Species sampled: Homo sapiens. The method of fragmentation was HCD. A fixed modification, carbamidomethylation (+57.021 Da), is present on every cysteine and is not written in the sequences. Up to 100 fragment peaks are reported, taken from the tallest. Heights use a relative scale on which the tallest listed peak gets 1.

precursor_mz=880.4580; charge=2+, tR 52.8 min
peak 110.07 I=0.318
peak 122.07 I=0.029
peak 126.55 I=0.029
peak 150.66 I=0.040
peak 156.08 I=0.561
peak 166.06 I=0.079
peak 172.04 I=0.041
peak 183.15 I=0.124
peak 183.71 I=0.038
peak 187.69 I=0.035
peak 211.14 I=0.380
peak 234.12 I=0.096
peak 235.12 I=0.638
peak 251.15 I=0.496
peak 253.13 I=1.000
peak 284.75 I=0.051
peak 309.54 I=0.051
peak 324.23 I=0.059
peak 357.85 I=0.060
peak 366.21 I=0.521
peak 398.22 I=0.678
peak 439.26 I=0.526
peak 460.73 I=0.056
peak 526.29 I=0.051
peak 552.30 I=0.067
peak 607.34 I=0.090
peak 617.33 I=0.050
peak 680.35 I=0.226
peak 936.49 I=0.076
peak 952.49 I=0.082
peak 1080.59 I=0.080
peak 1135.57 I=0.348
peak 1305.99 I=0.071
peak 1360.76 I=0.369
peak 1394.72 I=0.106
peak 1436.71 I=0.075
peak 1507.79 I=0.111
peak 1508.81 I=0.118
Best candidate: PLLDSVAQQQGAWLPH [confident]
Formula: C80H122N22O23; Monoisotopic mass: 1758.9053 Da; Share of listed intensity explained: 69%; Backbone bonds with an ion: 11 of 15; Species: Homo sapiens; Neutral mass: 1758.901 Da; Order not shown by the fragments: P1-L2, A7-Q9, G11-A12
Annotation: 156.08 [y1], 253.13 [y2], 366.21 [y3], 552.30 [y4], 680.35 [y6], 1135.57 [y10], 1436.71 [y13], 211.14 [b2], 324.23 [b3], 439.26 [b4], 526.29 [b5], 952.49 [b9], 1080.59 [b10], 1394.72 [b13], 1507.79 [b14], 235.12 [y2-18], 607.34 [b6-18], 183.15 [a2], 110.07 [Imm-H]